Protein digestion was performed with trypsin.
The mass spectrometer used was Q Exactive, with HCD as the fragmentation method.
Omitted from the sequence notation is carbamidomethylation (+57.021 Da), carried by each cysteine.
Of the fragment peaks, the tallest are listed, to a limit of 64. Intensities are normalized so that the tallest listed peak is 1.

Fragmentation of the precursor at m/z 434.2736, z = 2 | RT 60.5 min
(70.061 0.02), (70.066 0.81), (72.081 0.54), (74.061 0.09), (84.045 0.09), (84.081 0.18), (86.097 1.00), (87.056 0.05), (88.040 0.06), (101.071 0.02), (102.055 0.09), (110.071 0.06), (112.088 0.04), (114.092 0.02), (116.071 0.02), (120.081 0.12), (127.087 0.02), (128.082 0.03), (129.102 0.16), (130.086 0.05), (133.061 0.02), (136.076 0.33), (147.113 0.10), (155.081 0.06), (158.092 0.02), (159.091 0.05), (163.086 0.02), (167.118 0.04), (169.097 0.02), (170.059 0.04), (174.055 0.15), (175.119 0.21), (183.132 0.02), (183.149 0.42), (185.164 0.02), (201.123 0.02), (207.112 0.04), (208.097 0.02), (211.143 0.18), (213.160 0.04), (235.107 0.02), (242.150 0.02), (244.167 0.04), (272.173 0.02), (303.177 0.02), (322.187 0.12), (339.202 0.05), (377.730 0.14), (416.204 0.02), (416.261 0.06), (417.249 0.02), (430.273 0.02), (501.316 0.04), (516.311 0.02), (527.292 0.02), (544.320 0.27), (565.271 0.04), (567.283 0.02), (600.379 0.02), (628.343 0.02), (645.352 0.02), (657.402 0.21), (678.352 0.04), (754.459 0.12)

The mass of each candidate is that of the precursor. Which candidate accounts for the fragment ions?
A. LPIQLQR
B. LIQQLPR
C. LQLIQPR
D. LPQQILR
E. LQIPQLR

LPIQLQR, labeled A.

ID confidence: 98%
Peak labels: 70.066 imm. P; 84.045 imm. Q-NH3; 86.097 imm. L/I; 101.071 imm. Q; 112.088 imm. R-NH3; 158.092 y1-NH3; 175.119 y1; 183.149 a2; 211.143 b2; 242.150 int(IQ); 303.177 y2; 339.202 int(PIQ); 377.730 y6^2; 416.261 y3; 527.292 y4-NH3; 544.320 y4; 657.402 y5; 754.459 y6